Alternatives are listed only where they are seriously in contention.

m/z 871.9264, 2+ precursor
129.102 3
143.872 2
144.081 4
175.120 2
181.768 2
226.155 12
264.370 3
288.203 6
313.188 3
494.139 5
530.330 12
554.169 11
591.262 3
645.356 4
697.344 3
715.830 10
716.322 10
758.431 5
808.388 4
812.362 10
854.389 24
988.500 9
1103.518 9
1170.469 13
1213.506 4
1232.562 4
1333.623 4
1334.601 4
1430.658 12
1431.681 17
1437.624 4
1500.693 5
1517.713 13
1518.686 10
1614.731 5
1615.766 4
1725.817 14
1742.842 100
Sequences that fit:
- KPSPTEDDDIDLELR: high, 99%
Backbone bonds with an ion: 12 of 14
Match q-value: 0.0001
Order taken from the database: L12-E13
Assigned peaks:
1742.84 → parent
1517.71 → y(13)
226.16 → b(2)
530.33 → y(4)
1430.66 → y(12)
715.83 → y(12)^2
988.50 → y(8)
1103.52 → y(9)
288.20 → y(2)
758.43 → y(6)
1500.69 → y(13)-NH3
1614.73 → y(14)
645.36 → y(5)
1437.62 → b(13)-H2O
1333.62 → y(11)
1232.56 → y(10)
1213.51 → b(11)
313.19 → b(3)
175.12 → y(1)

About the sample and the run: Species in the dataset: Spodoptera frugiperda and Trichoplusia ni. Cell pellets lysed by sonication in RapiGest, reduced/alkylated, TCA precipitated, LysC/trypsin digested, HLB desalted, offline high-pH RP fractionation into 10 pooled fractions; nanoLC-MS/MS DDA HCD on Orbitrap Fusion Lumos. The sample: strain: High Five; material: cells; extract: tryptic peptides, high pH reversed-phase prefractionated; method: MaxQuant Andromeda peak list, HCD FTMS. enzyme=trypsin. The software merged each recognised isotope cluster into one peak at charge 1.